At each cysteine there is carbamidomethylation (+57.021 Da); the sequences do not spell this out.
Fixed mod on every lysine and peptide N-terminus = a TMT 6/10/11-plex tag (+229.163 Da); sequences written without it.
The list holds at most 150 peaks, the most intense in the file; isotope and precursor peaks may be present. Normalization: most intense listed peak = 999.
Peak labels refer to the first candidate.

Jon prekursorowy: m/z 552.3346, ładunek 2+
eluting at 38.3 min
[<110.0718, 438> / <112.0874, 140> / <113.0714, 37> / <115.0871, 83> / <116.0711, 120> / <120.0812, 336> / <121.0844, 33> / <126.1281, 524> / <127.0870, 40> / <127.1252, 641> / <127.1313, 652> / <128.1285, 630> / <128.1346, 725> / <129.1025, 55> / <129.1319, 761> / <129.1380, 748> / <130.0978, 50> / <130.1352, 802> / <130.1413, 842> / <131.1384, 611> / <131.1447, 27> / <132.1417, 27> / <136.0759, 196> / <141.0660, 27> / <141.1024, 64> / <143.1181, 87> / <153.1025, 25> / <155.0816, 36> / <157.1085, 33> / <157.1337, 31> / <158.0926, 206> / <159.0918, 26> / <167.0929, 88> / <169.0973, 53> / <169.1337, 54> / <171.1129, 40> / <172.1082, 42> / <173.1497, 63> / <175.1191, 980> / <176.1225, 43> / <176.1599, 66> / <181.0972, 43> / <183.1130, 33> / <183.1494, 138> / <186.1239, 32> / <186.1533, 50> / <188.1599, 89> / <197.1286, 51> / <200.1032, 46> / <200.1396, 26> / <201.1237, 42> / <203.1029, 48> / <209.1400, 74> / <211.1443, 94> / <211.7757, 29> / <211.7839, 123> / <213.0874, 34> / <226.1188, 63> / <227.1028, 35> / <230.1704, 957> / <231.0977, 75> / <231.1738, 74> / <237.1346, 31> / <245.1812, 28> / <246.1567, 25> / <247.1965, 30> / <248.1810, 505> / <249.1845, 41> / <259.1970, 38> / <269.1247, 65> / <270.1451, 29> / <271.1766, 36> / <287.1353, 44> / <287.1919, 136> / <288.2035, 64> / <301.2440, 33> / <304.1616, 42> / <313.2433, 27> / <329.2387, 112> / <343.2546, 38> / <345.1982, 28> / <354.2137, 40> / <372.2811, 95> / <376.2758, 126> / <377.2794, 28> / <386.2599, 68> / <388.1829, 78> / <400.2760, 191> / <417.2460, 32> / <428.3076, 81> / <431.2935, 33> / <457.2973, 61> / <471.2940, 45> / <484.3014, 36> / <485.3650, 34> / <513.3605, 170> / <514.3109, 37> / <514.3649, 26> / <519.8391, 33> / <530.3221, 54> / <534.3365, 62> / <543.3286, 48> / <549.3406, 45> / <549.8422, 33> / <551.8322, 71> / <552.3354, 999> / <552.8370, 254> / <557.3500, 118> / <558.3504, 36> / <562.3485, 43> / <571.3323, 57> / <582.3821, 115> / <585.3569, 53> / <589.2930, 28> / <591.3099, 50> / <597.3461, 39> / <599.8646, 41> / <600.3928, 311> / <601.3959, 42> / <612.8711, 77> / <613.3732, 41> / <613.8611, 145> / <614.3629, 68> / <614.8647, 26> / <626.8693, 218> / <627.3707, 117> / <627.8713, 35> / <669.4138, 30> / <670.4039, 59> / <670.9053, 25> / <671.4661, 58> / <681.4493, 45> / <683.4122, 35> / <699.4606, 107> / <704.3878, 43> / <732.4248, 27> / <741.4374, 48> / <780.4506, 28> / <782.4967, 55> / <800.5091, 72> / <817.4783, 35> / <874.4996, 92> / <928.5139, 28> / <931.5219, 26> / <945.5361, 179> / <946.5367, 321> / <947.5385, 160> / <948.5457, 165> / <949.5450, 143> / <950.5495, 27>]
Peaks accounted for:
imm. R-NH3: 112.0874
reporter: 126.1281
reporter: 127.1252
reporter: 127.1313
reporter: 128.1285
reporter: 128.1346
reporter: 129.1319
reporter: 129.1380
reporter: 130.1352
reporter: 130.1413
reporter: 131.1384
reporter: 131.1447
reporter isotope: 132.1417
y_1-H2O: 157.1085
y_1-NH3: 158.0926
y_1: 175.1191
y_1 isotope: 176.1225
tag ion: 230.1704
tag ion isotope: 231.1738
a_1: 259.1970
y_2-NH3: 287.1353
b_1: 287.1919
y_2: 304.1616
a_2: 372.2811
y_3-NH3: 388.1829
b_2: 400.2760
a_3: 485.3650
b_3: 513.3605
b_3 isotope: 514.3649
precursor-H2O 2+: 543.3286
precursor 2+: 552.3354
precursor 2+ isotope: 552.8370
b_4-H2O: 582.3821
y_5: 591.3099
b_4: 600.3928
b_4 isotope: 601.3959
a_5: 671.4661
b_5-H2O: 681.4493
b_5: 699.4606
y_6: 704.3878
b_6-H2O: 782.4967
b_6: 800.5091
y_7: 817.4783
Putative peptide: GLISVTER (0.99)
Modified residues: only the fixed ones; Elemental formula: C45[13C]4H87N12[15N]O15; Calculated mass: 1102.6549 Da; Precursor error: -0.2 ppm; Intensity explained: 62%; Bonds covered: 7 of 7; Neutral mass: 1102.655 Da

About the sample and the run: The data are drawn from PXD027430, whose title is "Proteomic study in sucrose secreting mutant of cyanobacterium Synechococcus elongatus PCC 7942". The biological material was derived from Synechococcus elongatus PCC 7942 = FACHB-805. Recorded for this sample: strain: PCC 7942. Peptides were produced with trypsin as the protease. The measurements were made on Q Exactive HF.